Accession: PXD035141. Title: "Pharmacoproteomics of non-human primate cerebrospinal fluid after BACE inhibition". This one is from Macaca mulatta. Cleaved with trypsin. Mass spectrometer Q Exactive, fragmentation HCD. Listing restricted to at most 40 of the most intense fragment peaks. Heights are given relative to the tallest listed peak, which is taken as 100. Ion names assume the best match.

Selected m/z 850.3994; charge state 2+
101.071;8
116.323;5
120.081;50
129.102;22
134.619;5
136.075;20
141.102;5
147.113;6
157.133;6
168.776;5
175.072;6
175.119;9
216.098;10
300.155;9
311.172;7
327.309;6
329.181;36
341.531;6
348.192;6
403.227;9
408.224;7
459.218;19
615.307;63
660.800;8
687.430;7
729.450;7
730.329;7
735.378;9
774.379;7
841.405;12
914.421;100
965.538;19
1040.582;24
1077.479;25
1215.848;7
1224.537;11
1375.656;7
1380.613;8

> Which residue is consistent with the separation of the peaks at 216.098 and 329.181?
The gap equals 113.083 and corresponds to leucine or isoleucine (L/I), which has a residue mass of 113.084.

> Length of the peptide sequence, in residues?
The peptide is 14 residues long.

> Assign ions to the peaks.
- 175.119: y(1) +R
- 403.227: y(3) +EV
- 615.307: y(5) +PD
- 730.329: y(6) +D
- 914.421: y(8) +PS
- 1077.479: y(9) +Y
- 1224.537: y(10) +F
- 216.098: b(2) +QS
- 329.181: b(3) +L
- 311.172: b(3)-18
- 459.218: b(4)-17
- 101.071: a(1)
- 841.405: precursor-18^2
- 348.192: int(SLF)
- 408.224: int(LFF)
- 120.081: imm(F)
- 136.075: imm(Y)

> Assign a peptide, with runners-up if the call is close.
QSLFFYPSDPDEVR
Estimated confidence: secure, 99%